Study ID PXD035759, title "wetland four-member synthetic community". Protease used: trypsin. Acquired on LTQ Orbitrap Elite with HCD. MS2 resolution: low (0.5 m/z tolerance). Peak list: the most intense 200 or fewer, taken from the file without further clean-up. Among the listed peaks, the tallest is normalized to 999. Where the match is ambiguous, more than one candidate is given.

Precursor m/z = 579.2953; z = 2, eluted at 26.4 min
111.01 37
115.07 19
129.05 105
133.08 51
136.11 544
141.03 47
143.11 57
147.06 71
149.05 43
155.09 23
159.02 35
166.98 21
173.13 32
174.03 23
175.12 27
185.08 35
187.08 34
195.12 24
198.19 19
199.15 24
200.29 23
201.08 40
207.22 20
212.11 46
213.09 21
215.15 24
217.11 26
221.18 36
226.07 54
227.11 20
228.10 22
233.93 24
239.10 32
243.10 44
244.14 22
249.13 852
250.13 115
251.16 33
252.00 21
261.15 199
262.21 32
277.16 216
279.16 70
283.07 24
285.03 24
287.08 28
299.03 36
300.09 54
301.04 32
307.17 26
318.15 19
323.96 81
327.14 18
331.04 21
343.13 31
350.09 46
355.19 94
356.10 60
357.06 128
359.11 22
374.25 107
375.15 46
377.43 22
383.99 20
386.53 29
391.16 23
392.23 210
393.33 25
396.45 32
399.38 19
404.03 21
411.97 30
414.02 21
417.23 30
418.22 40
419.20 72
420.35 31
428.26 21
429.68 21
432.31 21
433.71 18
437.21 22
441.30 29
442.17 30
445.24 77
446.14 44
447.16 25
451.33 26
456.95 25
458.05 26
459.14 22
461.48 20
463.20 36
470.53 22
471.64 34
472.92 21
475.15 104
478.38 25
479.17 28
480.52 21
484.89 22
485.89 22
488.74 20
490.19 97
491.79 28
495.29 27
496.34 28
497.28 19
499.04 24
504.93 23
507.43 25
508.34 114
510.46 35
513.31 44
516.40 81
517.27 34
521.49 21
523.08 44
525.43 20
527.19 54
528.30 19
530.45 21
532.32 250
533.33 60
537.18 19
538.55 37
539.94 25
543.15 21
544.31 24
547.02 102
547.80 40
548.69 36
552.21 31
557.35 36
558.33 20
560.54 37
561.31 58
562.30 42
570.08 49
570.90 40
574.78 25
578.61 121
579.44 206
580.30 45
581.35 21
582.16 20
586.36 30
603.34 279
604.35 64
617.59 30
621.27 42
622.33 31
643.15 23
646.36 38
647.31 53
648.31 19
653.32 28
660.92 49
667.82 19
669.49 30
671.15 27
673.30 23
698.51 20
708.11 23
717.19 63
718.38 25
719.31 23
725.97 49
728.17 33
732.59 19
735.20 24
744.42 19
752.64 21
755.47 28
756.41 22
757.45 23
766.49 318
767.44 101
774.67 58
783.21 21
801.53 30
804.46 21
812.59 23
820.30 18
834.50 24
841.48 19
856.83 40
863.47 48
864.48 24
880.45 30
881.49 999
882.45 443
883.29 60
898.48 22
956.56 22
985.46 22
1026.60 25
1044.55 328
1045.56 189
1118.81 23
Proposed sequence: IYDYASAINK (almost certain)
Mods: none
Theoretical neutral mass: 1156.5764 Da
Bond coverage: 9 of 9
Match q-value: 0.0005
Protein: Uncharacterized protein (Ccel_2789, B8I7L6)
Observed mass: 1156.576 Da
Termini: one end was not made by the enzyme
Stretches of unproven order: none
Annotation: y1 +K (147.06); y2 +N (261.15); y3 +I (374.25); y4 +A (445.24); y5 +S (532.32); y6 +A (603.34); y7 +Y (766.49); y8 +D (881.49); y9 +Y (1044.55); b2 +IY (277.16); b3 +D (392.23); y1-H2O (129.05); y8-H2O (863.47); a2 (249.13); immonium Y (136.11); b3 M+1 (393.33); y5 M+1 (533.33); y6 M+1 (604.35); y7 M+1 (767.44); y8 M+1 (882.45); y9 M+1 (1045.56)